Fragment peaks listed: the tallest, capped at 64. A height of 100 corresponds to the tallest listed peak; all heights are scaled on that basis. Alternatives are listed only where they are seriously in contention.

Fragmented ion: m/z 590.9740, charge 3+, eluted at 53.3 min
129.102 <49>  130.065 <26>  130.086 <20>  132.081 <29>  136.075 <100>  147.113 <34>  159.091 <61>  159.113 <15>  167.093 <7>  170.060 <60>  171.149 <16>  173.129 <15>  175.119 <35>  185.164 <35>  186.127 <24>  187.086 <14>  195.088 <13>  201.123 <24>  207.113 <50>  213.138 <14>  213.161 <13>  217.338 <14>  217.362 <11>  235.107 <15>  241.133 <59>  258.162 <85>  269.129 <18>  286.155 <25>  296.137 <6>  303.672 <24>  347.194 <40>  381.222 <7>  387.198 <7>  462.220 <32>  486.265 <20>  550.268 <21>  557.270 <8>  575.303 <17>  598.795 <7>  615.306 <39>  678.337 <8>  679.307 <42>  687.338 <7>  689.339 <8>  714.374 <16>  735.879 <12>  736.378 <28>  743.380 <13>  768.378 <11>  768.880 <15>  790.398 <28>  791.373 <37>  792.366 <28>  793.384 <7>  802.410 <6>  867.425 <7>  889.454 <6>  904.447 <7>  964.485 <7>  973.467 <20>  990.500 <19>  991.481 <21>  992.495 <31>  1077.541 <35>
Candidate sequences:
* WVLTGHSTVTNLN(+0.98)AEK: firm
Modifications: deamidation on N13; Mass error: +3.0 ppm; Intensity explained: 34%; Bonds covered: 10 of 15; Source protein: Adhesin (IGS65_004350, A0AAX1K4J4); Position in protein: 425-440
Peak identities:
  129.102 y1-H2O
  130.086 y1-NH3
  147.113 y1
  159.091 imm W
  258.162 a2
  286.155 b2
  296.137 internal TGH
  347.194 y3
  381.222 b3-H2O
  462.220 y4
  575.303 y5
  598.795 b11++
  678.337 y13-NH3++
  689.339 y6
  743.380 y14++
  790.398 y7
  889.454 y8
  973.467 y9-NH3
  990.500 y9
  1077.541 y10

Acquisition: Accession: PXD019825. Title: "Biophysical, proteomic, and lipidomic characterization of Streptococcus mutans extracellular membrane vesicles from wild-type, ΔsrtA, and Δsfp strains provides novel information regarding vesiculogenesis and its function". Material from Streptococcus mutans serotype C was analysed. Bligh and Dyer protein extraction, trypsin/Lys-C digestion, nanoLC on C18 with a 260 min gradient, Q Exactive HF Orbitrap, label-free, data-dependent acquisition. The sample: material: cytoplasmic membrane; medium: Terleckyj defined medium; genotype: wild type. Digestion enzyme: trypsin. The spectra were recorded on Q Exactive HF.